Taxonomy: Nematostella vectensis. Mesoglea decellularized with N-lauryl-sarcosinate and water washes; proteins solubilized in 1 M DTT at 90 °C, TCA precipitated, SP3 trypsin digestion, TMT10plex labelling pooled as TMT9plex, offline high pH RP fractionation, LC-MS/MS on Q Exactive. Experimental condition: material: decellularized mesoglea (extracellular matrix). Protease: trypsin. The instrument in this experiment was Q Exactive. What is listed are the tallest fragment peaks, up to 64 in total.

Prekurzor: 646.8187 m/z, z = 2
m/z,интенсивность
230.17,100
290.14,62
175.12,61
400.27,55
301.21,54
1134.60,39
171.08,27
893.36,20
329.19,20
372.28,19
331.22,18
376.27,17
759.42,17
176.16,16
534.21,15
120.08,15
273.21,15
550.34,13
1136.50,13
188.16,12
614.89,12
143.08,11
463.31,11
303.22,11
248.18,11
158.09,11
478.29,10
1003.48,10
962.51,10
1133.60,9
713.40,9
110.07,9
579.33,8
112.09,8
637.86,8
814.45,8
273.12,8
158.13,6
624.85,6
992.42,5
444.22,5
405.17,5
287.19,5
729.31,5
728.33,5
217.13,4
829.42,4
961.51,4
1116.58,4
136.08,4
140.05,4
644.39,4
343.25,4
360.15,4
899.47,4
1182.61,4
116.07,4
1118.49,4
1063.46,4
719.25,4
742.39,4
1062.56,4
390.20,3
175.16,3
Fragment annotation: 112.09 -> immonium R-NH3, 120.08 -> immonium F, 158.09 -> y1-NH3, 175.12 -> y1, 230.17 -> tag ion, 273.12 -> y2-NH3, 273.21 -> a1, 290.14 -> y2, 301.21 -> b1, 360.15 -> internal-PFD, 372.28 -> a2, 400.27 -> b2, 405.17 -> y3, 534.21 -> y4, 644.39 -> b4, 719.25 -> internal-PFDEDD, 759.42 -> b5, 893.36 -> y7, 992.42 -> y8, 1003.48 -> b7
ID: (tmt)-AVPFDEDDR (prob. 0.99)
Mods: a TMT 6/10/11-plex tag on the N-terminus
Matched intensity: 55%
Bonds covered: 7 of 8
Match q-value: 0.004
Protein's organism: Nematostella vectensis
Observed mass: 1291.623 Da
Cleavage: one end was not made by the enzyme
Order taken from the database: P3-F4